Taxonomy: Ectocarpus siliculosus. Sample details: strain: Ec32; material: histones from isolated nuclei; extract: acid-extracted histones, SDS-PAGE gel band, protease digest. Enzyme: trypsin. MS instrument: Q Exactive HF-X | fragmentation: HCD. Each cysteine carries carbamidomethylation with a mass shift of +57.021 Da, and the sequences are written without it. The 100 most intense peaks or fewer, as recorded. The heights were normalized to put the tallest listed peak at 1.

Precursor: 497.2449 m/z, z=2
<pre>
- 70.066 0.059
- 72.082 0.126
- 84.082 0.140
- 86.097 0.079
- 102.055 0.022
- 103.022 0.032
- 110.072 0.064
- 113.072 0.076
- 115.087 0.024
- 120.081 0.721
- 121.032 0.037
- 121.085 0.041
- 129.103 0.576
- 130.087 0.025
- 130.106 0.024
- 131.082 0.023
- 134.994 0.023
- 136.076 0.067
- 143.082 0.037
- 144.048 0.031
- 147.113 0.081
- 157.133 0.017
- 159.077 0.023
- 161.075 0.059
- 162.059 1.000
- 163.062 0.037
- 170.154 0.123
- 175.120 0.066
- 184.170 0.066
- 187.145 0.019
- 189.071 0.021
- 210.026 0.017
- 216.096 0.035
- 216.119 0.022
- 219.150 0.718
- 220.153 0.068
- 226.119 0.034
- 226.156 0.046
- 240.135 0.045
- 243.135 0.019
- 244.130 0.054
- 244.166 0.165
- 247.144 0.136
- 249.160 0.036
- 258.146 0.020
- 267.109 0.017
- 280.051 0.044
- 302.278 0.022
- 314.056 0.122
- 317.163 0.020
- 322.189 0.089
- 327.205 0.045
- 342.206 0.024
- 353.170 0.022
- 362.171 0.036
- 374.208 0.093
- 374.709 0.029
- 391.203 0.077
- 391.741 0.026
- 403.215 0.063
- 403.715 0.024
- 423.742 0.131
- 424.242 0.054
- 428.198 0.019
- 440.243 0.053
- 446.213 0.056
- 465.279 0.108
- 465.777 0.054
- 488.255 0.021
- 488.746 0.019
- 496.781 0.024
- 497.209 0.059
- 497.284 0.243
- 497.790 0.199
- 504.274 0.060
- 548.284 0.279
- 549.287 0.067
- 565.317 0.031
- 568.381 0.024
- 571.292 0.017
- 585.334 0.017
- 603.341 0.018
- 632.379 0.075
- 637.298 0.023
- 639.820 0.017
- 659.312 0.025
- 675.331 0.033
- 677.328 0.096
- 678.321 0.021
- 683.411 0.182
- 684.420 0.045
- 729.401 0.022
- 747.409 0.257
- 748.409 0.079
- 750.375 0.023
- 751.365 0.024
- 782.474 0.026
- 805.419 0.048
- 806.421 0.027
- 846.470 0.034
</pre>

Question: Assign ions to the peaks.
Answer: [(70.066, "Imm-P"), (84.082, "Imm-K-NH3"), (102.055, "Imm-E"), (120.081, "Imm-F"), (121.085, "Imm-F isotope"), (161.075, "a2"), (175.120, "y1"), (189.071, "b2"), (317.163, "b3"), (322.189, "y2"), (403.215, "y6(2+)"), (403.715, "y6(2+) isotope"), (428.198, "b4-H2O"), (446.213, "b4"), (548.284, "y4"), (549.287, "y4 isotope"), (659.312, "y5-H2O"), (677.328, "y5"), (805.419, "y6"), (806.421, "y6 isotope")]

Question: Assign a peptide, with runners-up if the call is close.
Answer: GMKEPEFR
Probability: 99%
Competing matches: n/a
Likely interfering peptide: FVDKIM(ox)PK (2+), giving y1 147.113, y2 244.166, b2 247.144, b3 362.171, y3 391.203, y5 632.379, y6 747.409